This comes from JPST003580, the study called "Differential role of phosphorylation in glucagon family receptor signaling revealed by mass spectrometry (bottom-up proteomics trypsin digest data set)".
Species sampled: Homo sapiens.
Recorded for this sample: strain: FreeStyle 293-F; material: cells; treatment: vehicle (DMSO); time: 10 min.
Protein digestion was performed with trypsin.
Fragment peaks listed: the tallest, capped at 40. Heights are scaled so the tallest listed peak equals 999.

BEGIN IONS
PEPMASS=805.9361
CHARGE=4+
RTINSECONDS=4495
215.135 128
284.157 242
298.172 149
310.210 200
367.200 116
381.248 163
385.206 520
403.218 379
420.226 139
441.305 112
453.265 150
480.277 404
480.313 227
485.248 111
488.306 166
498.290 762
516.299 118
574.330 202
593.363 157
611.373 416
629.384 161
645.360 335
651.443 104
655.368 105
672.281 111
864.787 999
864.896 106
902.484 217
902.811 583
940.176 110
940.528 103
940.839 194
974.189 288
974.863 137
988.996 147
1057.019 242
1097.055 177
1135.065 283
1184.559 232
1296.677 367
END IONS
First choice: STLTLIPLLGVHEVVFAFVTDEH[Carbamidomethyl]AQGTLR
Reliability: 35%
Also possible: anything else, probability 65%
Precursor neutral mass: 3219.715 Da
Peak identities:
864.787 → y23+++
498.290 → b5-H2O
902.811 → y24+++ 13C
385.206 → b4-H2O
611.373 → b6-H2O
403.218 → b4
1296.677 → y23++
645.360 → y6
1135.065 → y20++
284.157 → b3-H2O
1057.019 → y18++
1184.559 → y10
480.313 → int(PLLGV)
902.484 → y24+++
574.330 → y5
488.306 → a5
381.248 → int(PLLG)
629.384 → b6
420.226 → y7++
516.299 → b5
441.305 → int(LTLI)
940.176 → y25+++